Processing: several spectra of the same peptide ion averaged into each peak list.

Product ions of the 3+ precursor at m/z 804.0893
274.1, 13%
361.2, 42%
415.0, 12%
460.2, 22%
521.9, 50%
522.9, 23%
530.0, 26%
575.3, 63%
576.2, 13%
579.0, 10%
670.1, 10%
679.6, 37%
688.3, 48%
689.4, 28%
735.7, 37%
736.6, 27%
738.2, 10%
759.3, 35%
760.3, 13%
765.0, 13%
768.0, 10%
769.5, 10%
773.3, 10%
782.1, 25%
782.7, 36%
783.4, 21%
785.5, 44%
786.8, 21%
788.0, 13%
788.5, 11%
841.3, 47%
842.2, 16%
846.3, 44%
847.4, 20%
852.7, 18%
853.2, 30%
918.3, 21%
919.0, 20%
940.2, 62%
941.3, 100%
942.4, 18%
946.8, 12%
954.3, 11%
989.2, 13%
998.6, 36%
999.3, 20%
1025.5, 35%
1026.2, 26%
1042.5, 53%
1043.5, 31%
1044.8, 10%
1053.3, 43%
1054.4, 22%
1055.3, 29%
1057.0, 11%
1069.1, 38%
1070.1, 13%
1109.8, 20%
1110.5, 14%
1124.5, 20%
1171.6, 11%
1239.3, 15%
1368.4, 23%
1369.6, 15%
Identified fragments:
* 274.1 = y2
* 361.2 = y3
* 460.2 = y4
* 575.3 = y5
* 688.3 = y6
* 759.3 = y7
* 846.3 = y8
* 1042.5 = y10
* 521.9 = y10^2
* 1171.6 = y11
* 679.6 = y13^2
* 735.7 = y14^2
* 785.5 = y15^2
* 941.3 = y18^2
* 998.6 = y19^2
* 1055.3 = y20^2
* 415.0 = b4
* 530.0 = b5
* 841.3 = b8
* 940.2 = b9
* 1053.3 = b10
* 1124.5 = b11
* 1368.4 = b13
* 782.7 = b15^2
* 918.3 = b18^2
* 1025.5 = b20^2
* 1069.1 = b21^2
* 576.2 = y5 iso1
* 689.4 = y6 iso1
* 760.3 = y7 iso1
* 842.2 = b8 iso1
* 847.4 = y8 iso1
* 1043.5 = y10 iso1
* 1054.4 = b10 iso1
* 1369.6 = b13 iso1
Best candidate: GLMLDPDVVIADEPVSALDVSVR
Match confidence: 99%
Modified residues: none | Elemental formula: C105H176N26O36S | Intensity explained: 72% | Bond coverage: 16 of 22 | Protein match: Dipeptide transport ATP-binding protein DppF (dppF, P37313) | Position in protein: 175-197 | Species: Escherichia coli | Stretches of unproven order: G1-M3, P6-V8, P14-V15, V22-R23

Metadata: The sample originates from Escherichia coli. Peptide fragmentation: CID. Fragment m/z values are accurate only to about 0.5.